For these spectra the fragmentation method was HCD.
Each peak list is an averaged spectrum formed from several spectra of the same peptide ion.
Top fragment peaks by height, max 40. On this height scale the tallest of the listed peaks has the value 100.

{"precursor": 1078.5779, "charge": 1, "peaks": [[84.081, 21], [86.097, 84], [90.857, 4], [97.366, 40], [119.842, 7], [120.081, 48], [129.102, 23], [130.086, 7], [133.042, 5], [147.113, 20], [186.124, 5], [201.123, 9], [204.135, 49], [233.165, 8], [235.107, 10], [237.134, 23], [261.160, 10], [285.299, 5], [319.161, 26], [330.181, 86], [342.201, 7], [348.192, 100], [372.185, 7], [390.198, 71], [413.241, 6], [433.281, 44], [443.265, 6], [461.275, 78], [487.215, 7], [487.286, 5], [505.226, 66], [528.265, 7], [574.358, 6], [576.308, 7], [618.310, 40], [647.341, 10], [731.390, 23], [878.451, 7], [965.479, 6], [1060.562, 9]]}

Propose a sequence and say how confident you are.
  ISFLIDADGK, 99%

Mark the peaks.
- b_3, 348.192
- Imm-L/I, 86.097
- b_4, 461.275
- y_4, 390.198
- y_5, 505.226
- y_2, 204.135
- Imm-F, 120.081
- a_4, 433.281
- y_6, 618.310
- y_3, 319.161
- y_1-H2O, 129.102
- y_7, 731.390
- Imm-K-NH3, 84.081
- y_1, 147.113
- internal SF, 235.107
- internal FL, 261.160
- parent-H2O, 1060.562
- b_2, 201.123
- internal FL-CO, 233.165
- y_5-H2O, 487.215
- y_4-H2O, 372.185
- y_8, 878.451
- internal LID, 342.201
- internal LIDA, 413.241
- b_5, 574.358
- y_2-H2O, 186.124

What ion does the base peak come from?
Assignment for m/z 348.192: b_3, i.e. the first 3 residues (ISF), charge 1+.